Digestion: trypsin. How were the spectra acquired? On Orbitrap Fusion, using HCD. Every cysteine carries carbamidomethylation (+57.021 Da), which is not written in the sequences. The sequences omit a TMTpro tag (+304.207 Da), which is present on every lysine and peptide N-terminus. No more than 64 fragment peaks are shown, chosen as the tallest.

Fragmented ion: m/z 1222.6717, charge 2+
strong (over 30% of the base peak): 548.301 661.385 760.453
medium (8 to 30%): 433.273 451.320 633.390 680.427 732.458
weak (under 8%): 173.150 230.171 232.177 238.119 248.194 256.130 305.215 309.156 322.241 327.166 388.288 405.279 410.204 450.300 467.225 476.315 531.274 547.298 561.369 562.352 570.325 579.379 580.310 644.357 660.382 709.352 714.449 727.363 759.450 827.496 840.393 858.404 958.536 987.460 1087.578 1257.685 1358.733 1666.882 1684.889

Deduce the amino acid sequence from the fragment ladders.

A precursor at m/z 1222.6717 with charge 2+ means a neutral mass of 2443.329 Da.

y ladder, starting at 19.018 for water plus a proton, read from the C-terminus:
y1 451.320: +432.302 = K(+304.21)
y2 579.379: +128.059 = Q
y3 680.427: +101.048 = T
y4 827.496: +147.069 = F
y5 958.536: +131.040 = M
y6 1087.578: +129.042 = E
y8 1257.685: +170.107 = a gap consistent with A + V, or G + L/I
y9 1358.733: +101.048 = T
y? 1684.889: +326.156 = a gap that this step does not resolve
Spacing between the final y ion and MH+: 759.45 = a gap that this step does not resolve

In the b series, reading runs from the N-terminus and begins at a proton (1.007):
b1 433.273: +432.266 = Q with the terminal +304.21
b2 548.301: +115.028 = D
b3 661.385: +113.084 = L/I
b4 760.453: +99.068 = V

These steps get as far as QDLV(326.156 Da)T(170.107 Da)EMFTQK, leaving the gaps open. Read L as L or I.

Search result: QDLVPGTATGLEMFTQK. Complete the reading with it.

326.156 = PGTA (calculated 326.159)
170.107 = GL (calculated 170.106)
Whole peptide: calculated 2443.328 Da, measured 2443.329.

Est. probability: 0.99
Peaks accounted for: 548.301 b2, 661.385 b3, 760.453 b4, 451.320 y1, 433.273 b1, 732.458 a4, 633.390 a3, 680.427 y3, 827.496 y4, 1684.889 y13, 958.536 y5, 305.215 intact tag, 579.379 y2, 405.279 a1, 1087.578 y6, 562.352 y2-NH3, 238.119 PGT-H2O internal, 1257.685 y8, 256.130 PGT internal, 1666.882 y13-H2O, 561.369 y2-H2O, 531.274 b2-NH3, 1358.733 y9, 644.357 b3-NH3, 327.166 PGTA internal